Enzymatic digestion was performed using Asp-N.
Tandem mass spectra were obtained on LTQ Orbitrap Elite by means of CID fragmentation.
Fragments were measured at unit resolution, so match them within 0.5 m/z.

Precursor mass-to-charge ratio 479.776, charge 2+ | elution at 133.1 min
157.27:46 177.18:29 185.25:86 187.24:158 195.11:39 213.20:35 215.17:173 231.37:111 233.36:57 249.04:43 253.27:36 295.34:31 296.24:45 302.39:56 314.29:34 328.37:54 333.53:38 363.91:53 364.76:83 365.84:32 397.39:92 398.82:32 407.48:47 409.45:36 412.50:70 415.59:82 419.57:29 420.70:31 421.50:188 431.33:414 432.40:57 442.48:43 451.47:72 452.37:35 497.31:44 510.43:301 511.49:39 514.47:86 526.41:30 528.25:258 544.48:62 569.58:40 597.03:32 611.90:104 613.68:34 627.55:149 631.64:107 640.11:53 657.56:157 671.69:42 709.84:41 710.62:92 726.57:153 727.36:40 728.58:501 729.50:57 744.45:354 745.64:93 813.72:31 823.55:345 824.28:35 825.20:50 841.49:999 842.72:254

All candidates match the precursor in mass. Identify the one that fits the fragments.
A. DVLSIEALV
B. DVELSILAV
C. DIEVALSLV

Answer: A
In terms of matched b and y ions, the counts are 13 for A, 7 for B and 5 for C.

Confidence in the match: confident
Annotation: 231.37 is y_2, 302.39 is y_3, 431.33 is y_4, 544.48 is y_5, 631.64 is y_6, 744.45 is y_7, 215.17 is b_2, 328.37 is b_3, 415.59 is b_4, 528.25 is b_5, 657.56 is b_6, 728.58 is b_7, 841.49 is b_8, 213.20 is y_2-H2O, 526.41 is y_5-H2O, 726.57 is y_7-H2O, 397.39 is b_4-H2O, 510.43 is b_5-H2O, 710.62 is b_7-H2O, 823.55 is b_8-H2O, 187.24 is a_2, 432.40 is y_4 iso1, 511.49 is b_5-H2O iso1, 729.50 is b_7 iso1, 745.64 is y_7 iso1